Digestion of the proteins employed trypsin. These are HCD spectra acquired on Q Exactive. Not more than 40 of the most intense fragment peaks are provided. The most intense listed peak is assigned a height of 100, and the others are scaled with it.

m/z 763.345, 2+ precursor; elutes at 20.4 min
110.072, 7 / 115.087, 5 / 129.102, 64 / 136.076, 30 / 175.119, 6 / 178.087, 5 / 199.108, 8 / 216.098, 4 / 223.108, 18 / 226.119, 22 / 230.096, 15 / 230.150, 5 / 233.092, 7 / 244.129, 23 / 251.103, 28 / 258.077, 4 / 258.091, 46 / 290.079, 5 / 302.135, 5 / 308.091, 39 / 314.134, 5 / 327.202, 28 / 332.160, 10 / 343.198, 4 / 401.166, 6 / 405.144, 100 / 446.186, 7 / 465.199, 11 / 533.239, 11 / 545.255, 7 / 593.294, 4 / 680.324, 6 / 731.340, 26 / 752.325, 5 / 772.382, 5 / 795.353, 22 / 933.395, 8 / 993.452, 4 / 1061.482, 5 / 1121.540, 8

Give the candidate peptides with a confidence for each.
YSVDKSDPTKPC[Carbamidomethyl]E
Conf.: near certain

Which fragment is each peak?
308.091 (y2), 405.144 (y3), 533.239 (y4), 731.340 (y6), 933.395 (y8), 251.103 (b2), 465.199 (b4), 593.294 (b5), 680.324 (b6), 795.353 (b7), 993.452 (b9), 1121.540 (b10), 290.079 (y2-H2O), 233.092 (b2-H2O), 332.160 (b3-H2O), 223.108 (a2), 199.108 (internal-PT), 230.096 (internal-PC[Carbamidomethyl]-CO), 230.150 (internal-TK), 244.129 (internal-DK), 258.091 (internal-PC[Carbamidomethyl]), 302.135 (internal-SVD), 314.134 (internal-DPT), 327.202 (internal-PTK), 343.198 (internal-VDK), 401.166 (internal-SDPT), 446.186 (internal-DKSD), 136.076 (Y immonium)

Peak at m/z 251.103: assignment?
m/z 251.103 is b2: the first 2 residues (YS), charge 1+.